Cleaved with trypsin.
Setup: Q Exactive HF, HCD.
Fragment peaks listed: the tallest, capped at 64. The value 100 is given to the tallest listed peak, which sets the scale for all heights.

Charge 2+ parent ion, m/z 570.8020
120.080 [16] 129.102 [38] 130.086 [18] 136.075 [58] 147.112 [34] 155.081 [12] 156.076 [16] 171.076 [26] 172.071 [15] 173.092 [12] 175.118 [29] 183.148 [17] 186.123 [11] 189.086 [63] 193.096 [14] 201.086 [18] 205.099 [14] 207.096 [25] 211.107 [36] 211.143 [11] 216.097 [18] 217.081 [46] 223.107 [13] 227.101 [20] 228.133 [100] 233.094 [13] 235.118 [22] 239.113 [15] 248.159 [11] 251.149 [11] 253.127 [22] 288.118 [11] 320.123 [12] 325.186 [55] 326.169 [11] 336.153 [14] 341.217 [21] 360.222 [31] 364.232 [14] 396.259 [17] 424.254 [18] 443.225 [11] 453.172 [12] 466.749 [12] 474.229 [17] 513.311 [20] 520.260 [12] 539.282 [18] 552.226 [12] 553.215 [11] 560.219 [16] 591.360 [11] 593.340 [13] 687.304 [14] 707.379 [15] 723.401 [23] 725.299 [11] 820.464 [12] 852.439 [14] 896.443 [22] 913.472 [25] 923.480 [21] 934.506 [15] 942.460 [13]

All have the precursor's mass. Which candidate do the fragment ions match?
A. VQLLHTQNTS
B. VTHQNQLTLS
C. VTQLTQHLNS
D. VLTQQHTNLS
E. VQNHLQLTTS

VQLLHTQNTS, listed as A.

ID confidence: high
Peak annotations: 228.133 b2; 189.086 y2-H2O; 211.107 b2-NH3; 207.096 y2; 913.472 y8; 896.443 y8-NH3; 341.217 b3; 934.506 b8; 364.232 internal-LLH; 687.304 y6; 820.464 b7; 591.360 b5